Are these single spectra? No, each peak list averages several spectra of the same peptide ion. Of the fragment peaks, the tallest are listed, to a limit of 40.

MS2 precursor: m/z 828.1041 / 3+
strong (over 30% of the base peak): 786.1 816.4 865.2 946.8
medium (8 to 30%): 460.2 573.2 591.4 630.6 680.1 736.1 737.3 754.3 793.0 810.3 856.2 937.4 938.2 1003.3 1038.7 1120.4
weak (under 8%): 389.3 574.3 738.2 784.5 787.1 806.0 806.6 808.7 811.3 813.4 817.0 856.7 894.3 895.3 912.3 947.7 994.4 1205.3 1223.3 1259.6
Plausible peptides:
- ENYALYGTPDVPQHISVGIALPK (prob. 99%)
Modifications: none
Calculated mass: 2481.2904 Da
Matched intensity: 71%
Source protein: Translocation protein sec63 (sec63, Q9HGN7)
Position in protein: 162-184
Organism: Schizosaccharomyces pombe
Residues whose order the peaks leave open: E1-Y3, G7-T8, P9-D10, P12-I15, S16-K23
Peak labels:
* 460.2 = b4-18
* 573.2 = b5-18 or y11-18(2+)
* 591.4 = b5
* 630.6 = y12(2+)
* 680.1 = y13(2+)
* 737.3 = b6-17 or y14(2+)
* 754.3 = b6
* 784.5 = y8
* 786.1 = y15(2+)
* 856.2 = y17-18(2+)
* 865.2 = y17(2+)
* 894.3 = b8-18
* 912.3 = b8
* 946.8 = y18(2+)
* 1003.3 = y19(2+)
* 1038.7 = y20(2+)
* 1120.4 = y21(2+) or b21(2+)
* 1259.6 = y12

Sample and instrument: The sample material stems from Schizosaccharomyces pombe. Fragmentation method: CID. Low-resolution MS/MS; allow 0.5 m/z on fragment masses.